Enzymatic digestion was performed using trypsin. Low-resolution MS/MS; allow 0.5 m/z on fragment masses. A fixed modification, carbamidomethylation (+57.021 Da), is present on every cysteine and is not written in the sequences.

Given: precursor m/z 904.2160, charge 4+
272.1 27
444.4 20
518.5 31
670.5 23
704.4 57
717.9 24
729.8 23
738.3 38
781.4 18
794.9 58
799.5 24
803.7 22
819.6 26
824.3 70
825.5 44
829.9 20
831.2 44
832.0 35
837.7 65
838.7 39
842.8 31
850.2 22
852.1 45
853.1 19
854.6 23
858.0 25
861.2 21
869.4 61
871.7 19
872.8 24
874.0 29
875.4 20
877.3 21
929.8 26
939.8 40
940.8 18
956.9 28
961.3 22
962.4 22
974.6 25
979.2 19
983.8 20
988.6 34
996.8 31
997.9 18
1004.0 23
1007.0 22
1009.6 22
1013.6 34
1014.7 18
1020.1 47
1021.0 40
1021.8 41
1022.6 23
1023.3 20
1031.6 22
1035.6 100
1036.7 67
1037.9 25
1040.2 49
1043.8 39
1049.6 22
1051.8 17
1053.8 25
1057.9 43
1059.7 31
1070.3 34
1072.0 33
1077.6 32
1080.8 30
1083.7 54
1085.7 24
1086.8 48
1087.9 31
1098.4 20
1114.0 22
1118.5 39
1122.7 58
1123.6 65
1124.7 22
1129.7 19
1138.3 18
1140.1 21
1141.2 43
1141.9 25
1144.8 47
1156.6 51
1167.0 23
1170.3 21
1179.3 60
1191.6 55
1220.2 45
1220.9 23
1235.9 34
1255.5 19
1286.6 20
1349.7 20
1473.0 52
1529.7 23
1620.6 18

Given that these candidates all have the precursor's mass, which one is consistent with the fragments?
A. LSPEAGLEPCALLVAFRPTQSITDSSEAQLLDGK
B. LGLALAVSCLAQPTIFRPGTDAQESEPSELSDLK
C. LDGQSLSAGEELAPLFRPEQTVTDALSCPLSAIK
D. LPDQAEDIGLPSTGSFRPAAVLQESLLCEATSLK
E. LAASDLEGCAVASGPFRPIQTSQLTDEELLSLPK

E. Matched ions (b and y): 4 for A, 11 for B, 13 for C, 5 for D and 21 for E.

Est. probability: 99%
What each peak is:
444.4  y4+
670.5  y6+
781.4  y7-H2O+
799.5  y7+
819.6  y22+++
852.1  b17++
956.9  b19++ or y17++
988.6  b10+
1043.8  y9+
1072.0  b21++
1144.8  y10+
1156.6  y20++
1170.3  b23-H2O++
1179.3  b23++
1235.9  b24++
1286.6  b25++
1349.7  y25++
1473.0  b28++ or y13+
1529.7  b29++ or b16-NH3+